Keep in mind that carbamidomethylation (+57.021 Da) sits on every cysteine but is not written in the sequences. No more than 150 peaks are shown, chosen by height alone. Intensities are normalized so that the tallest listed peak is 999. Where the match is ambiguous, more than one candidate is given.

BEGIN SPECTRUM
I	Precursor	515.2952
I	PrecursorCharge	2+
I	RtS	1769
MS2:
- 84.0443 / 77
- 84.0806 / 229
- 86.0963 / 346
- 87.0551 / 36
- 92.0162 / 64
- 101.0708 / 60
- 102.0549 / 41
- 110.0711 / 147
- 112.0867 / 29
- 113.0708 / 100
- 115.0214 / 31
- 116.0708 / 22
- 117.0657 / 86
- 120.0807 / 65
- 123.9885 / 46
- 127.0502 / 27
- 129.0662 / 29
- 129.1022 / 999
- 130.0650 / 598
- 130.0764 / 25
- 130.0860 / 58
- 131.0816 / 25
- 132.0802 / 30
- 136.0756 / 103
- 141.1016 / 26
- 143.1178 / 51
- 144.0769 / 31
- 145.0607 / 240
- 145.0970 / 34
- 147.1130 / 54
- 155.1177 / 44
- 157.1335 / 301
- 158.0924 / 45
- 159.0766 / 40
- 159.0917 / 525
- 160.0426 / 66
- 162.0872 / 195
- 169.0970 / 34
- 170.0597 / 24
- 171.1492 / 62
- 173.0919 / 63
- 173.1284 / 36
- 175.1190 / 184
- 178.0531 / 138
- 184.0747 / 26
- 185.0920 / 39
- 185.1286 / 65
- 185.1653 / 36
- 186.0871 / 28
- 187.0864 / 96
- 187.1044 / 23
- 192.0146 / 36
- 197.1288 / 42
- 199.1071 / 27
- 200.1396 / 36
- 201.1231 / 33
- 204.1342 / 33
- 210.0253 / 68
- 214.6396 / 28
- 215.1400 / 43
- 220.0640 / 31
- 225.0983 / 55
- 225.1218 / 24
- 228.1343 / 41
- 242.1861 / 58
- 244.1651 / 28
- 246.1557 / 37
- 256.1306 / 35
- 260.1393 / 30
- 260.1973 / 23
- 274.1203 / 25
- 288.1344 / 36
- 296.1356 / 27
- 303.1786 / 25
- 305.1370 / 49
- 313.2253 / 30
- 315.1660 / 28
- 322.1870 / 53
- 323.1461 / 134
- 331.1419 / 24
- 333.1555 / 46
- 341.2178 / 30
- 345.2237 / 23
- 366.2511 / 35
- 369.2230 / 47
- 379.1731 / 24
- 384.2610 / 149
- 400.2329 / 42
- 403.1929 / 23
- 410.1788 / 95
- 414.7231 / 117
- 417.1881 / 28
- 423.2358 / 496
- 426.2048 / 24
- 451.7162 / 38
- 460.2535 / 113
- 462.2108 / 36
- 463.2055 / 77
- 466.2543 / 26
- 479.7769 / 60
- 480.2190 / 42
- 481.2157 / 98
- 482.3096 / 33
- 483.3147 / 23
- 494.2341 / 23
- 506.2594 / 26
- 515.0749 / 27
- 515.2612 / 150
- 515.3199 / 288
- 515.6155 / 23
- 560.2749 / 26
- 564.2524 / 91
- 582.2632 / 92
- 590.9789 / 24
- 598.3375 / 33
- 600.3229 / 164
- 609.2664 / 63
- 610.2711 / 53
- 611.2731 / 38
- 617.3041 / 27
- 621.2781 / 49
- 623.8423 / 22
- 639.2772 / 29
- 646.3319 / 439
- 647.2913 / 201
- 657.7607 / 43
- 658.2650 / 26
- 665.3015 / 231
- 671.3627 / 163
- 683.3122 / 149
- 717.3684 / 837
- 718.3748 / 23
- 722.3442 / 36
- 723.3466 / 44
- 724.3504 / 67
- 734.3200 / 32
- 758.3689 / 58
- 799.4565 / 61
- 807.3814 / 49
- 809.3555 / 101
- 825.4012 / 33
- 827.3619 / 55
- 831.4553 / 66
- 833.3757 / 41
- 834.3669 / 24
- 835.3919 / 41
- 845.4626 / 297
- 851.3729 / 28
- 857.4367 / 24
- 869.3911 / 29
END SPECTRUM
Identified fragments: imm K-NH3 (84.0806), imm L/I (86.0963), imm R-NH3 (112.0867), a2 (157.1335), y1-NH3 (158.0924), imm W (159.0917), y1 (175.1190), b2 (185.1286), y2 (246.1557), b3 (313.2253), y3 (345.2237), b4-H2O (366.2511), b4 (384.2610), y7-NH3²⁺ (414.7231), y7²⁺ (423.2358), y4 (460.2535), y8²⁺ (479.7769), y5 (646.3319), y6 (717.3684), y6 iso1 (718.3748), y7 (845.4626)
Best hit: ALKAWS(fo)VAR
Confidence: 0.85
Modifications: formylation on S6 | Calculated mass: 1028.5767 Da | Explained intensity: 33% | Bond coverage: 8 of 8 | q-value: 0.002 | Source protein: Albumin (ALB, P02769) | Neutral mass: 1028.576 Da | Residues the ladder does not order: none

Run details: The sample under study is from Mus musculus. Experimental condition: material: keratinocytes; genotype: Cre-inducible TurboID-MAP3K1 transgenic. Peptides were generated by digestion with trypsin. Fragment spectra were generated by HCD and measured on Orbitrap Eclipse.